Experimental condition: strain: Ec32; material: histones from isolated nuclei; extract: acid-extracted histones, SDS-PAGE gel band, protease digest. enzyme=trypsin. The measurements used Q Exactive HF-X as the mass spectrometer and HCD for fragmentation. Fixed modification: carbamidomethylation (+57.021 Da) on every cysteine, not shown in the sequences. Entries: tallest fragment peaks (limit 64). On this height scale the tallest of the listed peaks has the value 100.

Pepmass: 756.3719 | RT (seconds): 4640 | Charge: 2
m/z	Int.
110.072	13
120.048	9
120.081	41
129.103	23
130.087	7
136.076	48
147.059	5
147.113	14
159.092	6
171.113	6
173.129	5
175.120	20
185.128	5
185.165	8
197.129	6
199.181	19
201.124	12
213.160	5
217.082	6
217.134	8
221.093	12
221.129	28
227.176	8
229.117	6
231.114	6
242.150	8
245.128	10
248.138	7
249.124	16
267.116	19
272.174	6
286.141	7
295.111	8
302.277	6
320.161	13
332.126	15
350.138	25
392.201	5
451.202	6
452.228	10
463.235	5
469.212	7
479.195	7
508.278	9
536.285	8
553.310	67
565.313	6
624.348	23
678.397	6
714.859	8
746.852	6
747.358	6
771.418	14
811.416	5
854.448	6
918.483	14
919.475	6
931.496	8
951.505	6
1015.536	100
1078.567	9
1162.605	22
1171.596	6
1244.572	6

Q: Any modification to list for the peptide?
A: Yes; oxidation on M3.

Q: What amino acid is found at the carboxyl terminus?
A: Arginine (R)

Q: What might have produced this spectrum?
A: TTM(+15.99)FPFFAPPSPR (confidence 99%)

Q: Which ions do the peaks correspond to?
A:
| m/z | ion |
|---|---|
| 175.120 | y1+ |
| 272.174 | y2+ |
| 553.310 | y5+ |
| 624.348 | y6+ |
| 771.418 | y7+ |
| 918.483 | y8+ |
| 1015.536 | y9+ |
| 508.278 | y9++ |
| 1162.605 | y10+ |
| 350.138 | b3+ |
| 536.285 | y5-NH3+ |
| 286.141 | b3-CH4SO+ |
| 332.126 | b3-H2O+ |
| 479.195 | b4-H2O+ |
| 747.358 | p-H2O++ |
| 217.134 | internal FP-CO |
| 245.128 | internal FP |
| 267.116 | internal M(+15.99)F-CO |
| 295.111 | internal M(+15.99)F |
| 463.235 | internal PFFA |
| 120.081 | imm(F) |

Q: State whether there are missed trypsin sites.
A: None were missed.